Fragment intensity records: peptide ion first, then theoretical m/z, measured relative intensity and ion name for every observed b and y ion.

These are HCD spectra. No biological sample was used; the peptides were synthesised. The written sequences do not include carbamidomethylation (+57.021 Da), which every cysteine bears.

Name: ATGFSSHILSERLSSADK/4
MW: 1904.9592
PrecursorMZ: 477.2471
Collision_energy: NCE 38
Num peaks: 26
147.113 100 y1
167.092 3 y3(2+)
173.092 58 b2
254.124 3 y5(2+)
262.140 47 y2
333.177 13 y3
420.209 15 y4
452.581 30 y12(3+)
453.238 8 y8(2+)
481.591 10 y13(3+)
496.754 19 y9(2+)
507.241 17 y5
510.602 15 y14(3+)
553.296 60 y10(2+)
559.625 4 y15(3+)
578.632 3 y16(3+)
609.838 49 y11(2+)
620.325 12 y6
678.367 22 y12(2+)
721.884 14 y13(2+)
765.400 19 y14(2+)
776.426 11 y7
905.469 10 y8
992.501 50 y9
1105.585 82 y10
1218.669 32 y11

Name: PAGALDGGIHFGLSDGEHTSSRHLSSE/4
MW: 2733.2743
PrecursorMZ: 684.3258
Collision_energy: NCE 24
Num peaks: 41
148.060 3 y1
169.097 32 b2
226.119 7 b3
235.092 3 y2
297.156 12 b4
322.124 2 y3
410.240 5 b5
445.230 21 b10(2+)
502.244 2 y9(2+)
518.764 7 b11(2+)
525.267 20 b6
570.773 7 y10(2+)
577.941 12 b18(3+)
603.817 2 b13(2+)
611.624 7 b19(3+)
639.310 4 b8
661.637 16 y18(3+)
663.805 31 y12(2+)
704.846 16 b15(2+)
737.346 47 y21(3+)
752.394 7 b9
764.835 6 y14(2+)
767.365 5 b23(3+)
775.688 12 y22(3+)
797.878 6 b17(2+)
805.060 4 b24(3+)
813.383 23 y23(3+)
815.401 5 y7
821.377 2 y15(2+)
834.070 2 b25(3+)
837.062 9 y24(3+)
849.888 23 y16(2+)
856.069 100 y25(3+)
879.748 57 y26(3+)
902.433 8 y8
923.422 22 y17(2+)
991.951 7 y18(2+)
1003.480 7 y9
1048.493 2 y19(2+)
1105.515 3 y21(2+)
1163.028 2 y22(2+)

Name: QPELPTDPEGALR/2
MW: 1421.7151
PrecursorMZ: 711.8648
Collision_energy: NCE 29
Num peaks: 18
175.119 6 y1
226.119 3 b2
288.203 2 y2
355.161 5 b3
416.262 8 y4
468.245 3 b4
478.246 29 y9(2+)
534.788 3 y10(2+)
545.304 1 y5
642.357 84 y6
647.836 2 y12(2+)
757.384 9 y7
781.373 1 b7
858.432 9 y8
955.484 100 y9
1007.468 4 b9
1068.568 6 y10
1197.611 11 y11

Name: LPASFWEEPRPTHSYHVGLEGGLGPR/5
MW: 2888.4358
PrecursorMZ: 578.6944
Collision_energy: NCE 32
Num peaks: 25
136.589 3 y2(2+)
165.100 7 y3(2+)
175.119 22 y1
211.144 27 b2
221.642 6 y4(2+)
250.153 3 y5(2+)
272.172 20 y2
282.181 7 b3
329.193 100 y3
369.213 3 b4
442.277 15 y4
499.299 22 y5
527.271 3 y15(3+)
546.301 15 y11(2+)
556.320 58 y6
644.006 5 y18(3+)
645.976 5 b16(3+)
671.349 5 y13(2+)
685.363 21 y7
698.006 12 b18(3+)
730.035 11 y20(3+)
792.061 9 y21(3+)
816.729 5 b22(3+)
855.468 18 y9
954.537 8 y10

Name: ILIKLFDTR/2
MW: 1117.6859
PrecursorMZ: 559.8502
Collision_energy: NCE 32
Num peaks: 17
175.119 3 y1
227.175 47 b2
276.167 100 y2
340.259 5 b3
390.224 15 y6(2+)
391.194 3 y3
446.766 17 y7(2+)
468.354 4 b4
503.308 11 y8(2+)
538.262 17 y4
581.438 7 b5
651.346 42 y5
728.507 2 b6
779.441 40 y6
843.534 13 b7
892.525 32 y7
1005.609 3 y8

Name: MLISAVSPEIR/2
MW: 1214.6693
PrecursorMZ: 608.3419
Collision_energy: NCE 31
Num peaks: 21
175.119 7 y1
245.132 90 b2
288.203 15 y2
301.169 1 y5(2+)
350.703 1 y6(2+)
358.216 10 b3
417.246 1 y3
429.738 1 y8(2+)
445.248 4 b4
486.280 1 y9(2+)
514.298 18 y4
516.285 3 b5
542.822 1 y10(2+)
601.330 46 y5
615.353 1 b6
700.399 42 y6
702.385 1 b7
771.436 32 y7
858.468 100 y8
971.552 42 y9
1084.636 3 y10

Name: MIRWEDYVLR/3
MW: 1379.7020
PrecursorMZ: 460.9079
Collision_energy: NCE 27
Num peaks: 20
175.119 10 y1
194.139 2 y3(2+)
201.120 1 b3(2+)
245.132 5 b2
275.671 3 y4(2+)
288.203 30 y2
294.160 1 b4(2+)
358.681 2 b5(2+)
387.271 39 y3
401.233 4 b3
416.195 7 b6(2+)
497.726 1 b7(2+)
550.335 29 y4
568.796 72 y8(2+)
625.338 100 y9(2+)
665.362 23 y5
716.355 7 b5
831.382 25 b6
980.484 2 y7
994.445 8 b7

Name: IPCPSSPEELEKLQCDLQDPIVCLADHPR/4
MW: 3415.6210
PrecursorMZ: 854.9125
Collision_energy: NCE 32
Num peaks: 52
175.119 10 y1
205.119 6 y3(2+)
211.144 33 b2
272.172 39 y2
298.151 4 y5(2+)
354.693 7 y6(2+)
371.175 34 b3
409.231 59 y3
434.708 19 y7(2+)
484.243 24 y8(2+)
524.258 18 y4
540.785 3 y9(2+)
555.260 4 b5
589.311 58 y10(2+)
595.295 51 y5
642.292 13 b6
646.824 9 y11(2+)
684.329 3 b12(2+)
708.379 36 y6
710.854 4 y12(2+)
740.871 10 b13(2+)
767.396 7 y13(2+)
804.901 18 b14(2+)
824.909 6 y14(2+)
850.421 8 y21(3+)
868.409 100 y7
884.916 4 b15(2+)
904.925 5 y15(2+)
925.786 7 y23(3+)
942.429 39 b16(2+)
954.797 3 y24(3+)
967.478 80 y8
968.954 4 y16(2+)
997.430 17 b9
998.971 13 b17(2+)
1016.158 18 y26(3+)
1025.496 8 y17(2+)
1063.001 12 b18(2+)
1069.502 9 y27(3+)
1080.562 14 y9
1089.543 4 y18(2+)
1110.514 12 b10
1120.514 68 b19(2+)
1169.041 3 b20(2+)
1177.615 52 y10
1210.607 3 y20(2+)
1225.583 12 b21(2+)
1239.556 15 b11
1292.642 16 y11
1367.651 6 b12
1388.176 6 y23(2+)
1420.700 3 y12

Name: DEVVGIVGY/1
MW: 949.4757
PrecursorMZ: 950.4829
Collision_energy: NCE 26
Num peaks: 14
182.081 2 y1
239.103 2 y2
245.077 12 b2
338.171 17 y3
344.145 44 b3
443.214 22 b4
451.255 3 y4
500.235 88 b5
508.277 9 y5
607.345 12 y6
613.319 100 b6
706.413 2 y7
712.388 25 b7
769.409 9 b8

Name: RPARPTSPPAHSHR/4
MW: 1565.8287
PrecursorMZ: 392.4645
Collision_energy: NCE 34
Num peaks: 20
175.119 74 y1
200.109 6 y3(2+)
241.153 8 b4(2+)
254.161 8 b2
268.638 22 y4(2+)
312.178 15 y2
325.198 5 b3
383.720 100 b7(2+)
390.216 6 b11(3+)
399.210 78 y3
401.209 12 y7(2+)
464.913 11 b13(3+)
470.916 7 y13(3+)
480.772 22 b9(2+)
516.291 71 b10(2+)
536.269 21 y4
584.820 5 b11(2+)
607.306 12 y5
628.336 6 b12(2+)
704.359 7 y6

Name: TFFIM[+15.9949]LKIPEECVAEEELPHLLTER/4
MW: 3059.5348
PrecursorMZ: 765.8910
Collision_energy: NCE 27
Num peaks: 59
175.119 7 y1
249.123 76 b2
304.162 2 y2
384.722 6 y6(2+)
396.192 38 b3
405.209 11 y3
433.248 33 y7(2+)
449.249 3 b7(2+)
479.584 2 y12(3+)
489.790 13 y8(2+)
509.276 8 b4
518.293 13 y4
554.311 7 y9(2+)
554.317 7 b9(2+)
565.951 3 y14(3+)
608.965 2 y15(3+)
618.833 20 y10(2+)
618.839 20 b10(2+)
631.377 13 y5
656.311 9 b5
683.354 37 y11(2+)
683.360 37 b11(2+)
684.330 77 y17(3+)
718.873 84 y12(2+)
722.025 8 y18(3+)
764.723 14 y19(3+)
768.407 30 y13(2+)
769.395 21 b6
802.418 11 y20(3+)
812.909 2 b13(2+)
848.422 18 y14(2+)
848.424 18 b21(3+)
848.428 18 b14(2+)
851.429 46 y21(3+)
865.489 100 y7
889.124 34 y22(3+)
897.490 10 b7
912.943 17 y15(2+)
912.949 17 b15(2+)
938.147 54 y23(3+)
977.465 7 y16(2+)
977.470 7 b16(2+)
978.573 12 y8
1010.574 40 b8
1025.991 56 y17(2+)
1082.533 12 y18(2+)
1107.616 10 y9
1107.627 10 b9
1146.581 4 y19(2+)
1147.060 4 b19(2+)
1203.123 3 y20(2+)
1236.658 12 y10
1236.670 12 b10
1365.701 10 y11
1365.712 10 b11
1436.738 8 y12
1525.743 1 b12
1535.806 2 y13
1624.811 2 b13

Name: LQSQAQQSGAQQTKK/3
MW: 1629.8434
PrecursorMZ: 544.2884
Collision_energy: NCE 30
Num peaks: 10
147.113 6 y1
242.150 24 b2
275.208 5 y2
587.812 15 y11(2+)
651.842 7 y12(2+)
695.358 100 y13(2+)
759.387 13 y14(2+)
760.431 11 y7
847.463 13 y8
1174.617 7 y11

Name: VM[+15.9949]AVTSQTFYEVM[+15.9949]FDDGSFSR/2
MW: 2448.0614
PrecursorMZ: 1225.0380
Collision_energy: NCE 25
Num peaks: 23
175.119 13 y1
247.111 48 b2
262.151 12 y2
318.148 100 b3
409.219 13 y3
417.217 80 b4
518.264 19 b5
553.273 52 y5
668.300 43 y6
733.355 31 b7
783.327 32 y7
834.403 18 b8
930.395 58 y8
981.471 14 b9
1077.431 86 y9
1176.499 73 y10
1305.542 72 y11
1372.645 17 b12
1468.605 84 y12
1615.673 57 y13
1716.721 59 y14
1844.780 16 y15
1931.812 17 y16